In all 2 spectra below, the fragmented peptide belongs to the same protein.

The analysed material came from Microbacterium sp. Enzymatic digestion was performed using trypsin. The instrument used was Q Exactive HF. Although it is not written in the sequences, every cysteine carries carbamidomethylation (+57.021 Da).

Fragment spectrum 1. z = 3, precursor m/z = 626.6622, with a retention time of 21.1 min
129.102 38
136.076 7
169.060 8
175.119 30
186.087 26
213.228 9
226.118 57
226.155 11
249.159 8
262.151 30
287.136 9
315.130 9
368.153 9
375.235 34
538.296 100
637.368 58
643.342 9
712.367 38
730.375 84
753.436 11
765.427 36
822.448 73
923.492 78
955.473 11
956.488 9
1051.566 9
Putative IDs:
1. KPSVSGSSPQTGQVYLSR - very strong
Assignments: 136.076 = Y immonium; 175.119 = y1; 186.087 = int GQ; 226.118 = int PQ; 226.155 = b2; 262.151 = y2; 287.136 = int QTG; 375.235 = y3; 538.296 = y4; 637.368 = y5; 643.342 = b7; 712.367 = b8-18; 730.375 = b8; 765.427 = y6; 822.448 = y7; 923.492 = y8

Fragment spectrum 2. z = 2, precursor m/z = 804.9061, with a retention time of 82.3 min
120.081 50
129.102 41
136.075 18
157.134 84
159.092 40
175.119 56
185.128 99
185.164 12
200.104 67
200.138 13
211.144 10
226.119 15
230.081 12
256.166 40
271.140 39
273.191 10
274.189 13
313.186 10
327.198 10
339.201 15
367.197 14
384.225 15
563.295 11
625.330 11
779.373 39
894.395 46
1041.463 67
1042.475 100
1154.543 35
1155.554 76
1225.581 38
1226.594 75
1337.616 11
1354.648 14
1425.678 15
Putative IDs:
1. ALAQALFDSESAMVR - very strong
Assignments: 120.081 = F immonium; 157.134 = a2; 175.119 = y1; 185.128 = b2; 200.104 = int AQ; 256.166 = b3; 271.140 = int AQA; 274.189 = y2; 313.186 = int LAQ; 367.197 = b4-17; 384.225 = b4; 563.295 = y5; 779.373 = y7; 894.395 = y8; 1041.463 = y9; 1154.543 = y10; 1225.581 = y11

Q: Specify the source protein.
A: Chaperone protein ClpB (clpB_1, A0A4Y4B7Q1, Microbacterium maritypicum).

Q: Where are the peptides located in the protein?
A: KPSVSGSSPQTGQVYLSR (71-88), ALAQALFDSESAMVR (625-639).

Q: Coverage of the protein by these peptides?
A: The coverage comes to 33 of 875 residues, or 4%.